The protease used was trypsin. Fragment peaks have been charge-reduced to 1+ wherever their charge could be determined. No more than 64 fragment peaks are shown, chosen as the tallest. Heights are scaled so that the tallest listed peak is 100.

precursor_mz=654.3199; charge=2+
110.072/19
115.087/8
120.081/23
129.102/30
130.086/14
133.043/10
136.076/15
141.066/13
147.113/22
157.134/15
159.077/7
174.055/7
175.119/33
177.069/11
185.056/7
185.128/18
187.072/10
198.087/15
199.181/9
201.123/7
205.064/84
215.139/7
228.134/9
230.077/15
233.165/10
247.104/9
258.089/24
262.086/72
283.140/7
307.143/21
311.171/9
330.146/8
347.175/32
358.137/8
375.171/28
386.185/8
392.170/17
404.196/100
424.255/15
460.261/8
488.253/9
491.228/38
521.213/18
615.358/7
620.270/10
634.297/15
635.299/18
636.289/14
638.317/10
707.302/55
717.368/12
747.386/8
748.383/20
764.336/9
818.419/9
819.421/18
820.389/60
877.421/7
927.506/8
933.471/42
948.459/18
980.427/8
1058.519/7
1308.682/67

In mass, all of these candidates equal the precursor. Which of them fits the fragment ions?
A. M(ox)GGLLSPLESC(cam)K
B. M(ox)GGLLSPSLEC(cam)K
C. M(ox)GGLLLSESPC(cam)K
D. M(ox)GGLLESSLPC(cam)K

Result: C, M(ox)GGLLLSESPC(cam)K.

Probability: 0.99
Ion assignments: 129.102 y1-H2O; 130.086 y1-NH3; 133.043 imm(C(cam)); 141.066 b2-CH4SO; 147.113 y1; 177.069 a2; 198.087 b3-CH4SO; 201.123 internal LS; 205.064 b2; 228.134 internal GGL; 258.089 internal PC(cam); 262.086 b3; 307.143 y2; 311.171 b4-CH4SO; 347.175 a4; 375.171 b4; 386.185 y3-H2O; 404.196 y3; 424.255 b5-CH4SO; 460.261 a5; 488.253 b5; 491.228 y4; 620.270 y5; 707.302 y6; 820.389 y7; 933.471 y8